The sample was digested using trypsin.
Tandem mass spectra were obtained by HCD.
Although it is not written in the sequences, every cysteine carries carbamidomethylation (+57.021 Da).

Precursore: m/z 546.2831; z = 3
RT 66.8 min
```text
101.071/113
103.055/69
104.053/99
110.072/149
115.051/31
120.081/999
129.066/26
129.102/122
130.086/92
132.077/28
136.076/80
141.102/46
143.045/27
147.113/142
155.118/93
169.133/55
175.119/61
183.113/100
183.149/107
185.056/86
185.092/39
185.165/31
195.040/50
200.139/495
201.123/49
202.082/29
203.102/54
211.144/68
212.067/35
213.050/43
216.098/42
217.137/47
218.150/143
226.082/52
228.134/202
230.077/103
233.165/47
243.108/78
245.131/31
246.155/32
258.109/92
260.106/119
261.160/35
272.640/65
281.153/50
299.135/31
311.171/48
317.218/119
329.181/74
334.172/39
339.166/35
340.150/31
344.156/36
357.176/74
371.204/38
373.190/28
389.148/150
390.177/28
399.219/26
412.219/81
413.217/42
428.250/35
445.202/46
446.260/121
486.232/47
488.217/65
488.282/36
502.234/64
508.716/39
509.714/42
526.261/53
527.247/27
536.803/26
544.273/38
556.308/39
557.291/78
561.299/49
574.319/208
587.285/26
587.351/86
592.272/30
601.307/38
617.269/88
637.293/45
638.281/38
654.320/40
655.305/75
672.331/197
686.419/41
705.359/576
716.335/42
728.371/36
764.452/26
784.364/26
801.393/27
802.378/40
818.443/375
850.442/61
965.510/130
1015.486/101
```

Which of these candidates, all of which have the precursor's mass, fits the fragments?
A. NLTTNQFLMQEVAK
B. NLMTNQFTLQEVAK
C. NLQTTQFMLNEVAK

The answer is A. Looking at matched b and y ions, we get 12 for A, 7 for B and 6 for C.

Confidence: almost certain
Interpreted peaks: {"101.071": "imm. Q", "104.053": "imm. M", "120.081": "imm. F", "129.102": "y1-H2O+", "130.086": "y1-NH3+", "147.113": "y1+", "185.092": "int(TT-H2O)", "200.139": "a2+", "201.123": "y2-NH3+", "203.102": "int(TT)", "216.098": "int(TN)", "217.137": "int(LM-CO)", "218.150": "y2+", "228.134": "b2+", "233.165": "int(FL-CO)", "243.108": "int(NQ)", "245.131": "int(LM)", "258.109": "int(QE)", "260.106": "int(MQ)", "261.160": "int(FL)", "311.171": "b3-H2O+", "317.218": "y3+", "329.181": "b3+", "339.166": "int(QEV-H2O)", "344.156": "int(TNQ)", "357.176": "int(QEV)", "373.190": "int(LMQ)", "389.148": "int(MQE)", "390.177": "int(NQF)", "412.219": "b4-H2O+", "428.250": "y4-H2O+", "445.202": "int(TTNQ)", "446.260": "y4+", "488.217": "int(MQEV)", "502.234": "int(LMQE)", "526.261": "b5-H2O+", "527.247": "b5-NH3+", "544.273": "b5+", "556.308": "y5-H2O+", "557.291": "y5-NH3+", "574.319": "y5+", "654.320": "b6-H2O+", "655.305": "b6-NH3+", "672.331": "b6+", "705.359": "y6+", "801.393": "b7-H2O+", "802.378": "b7-NH3+", "818.443": "y7+", "965.510": "y8+"}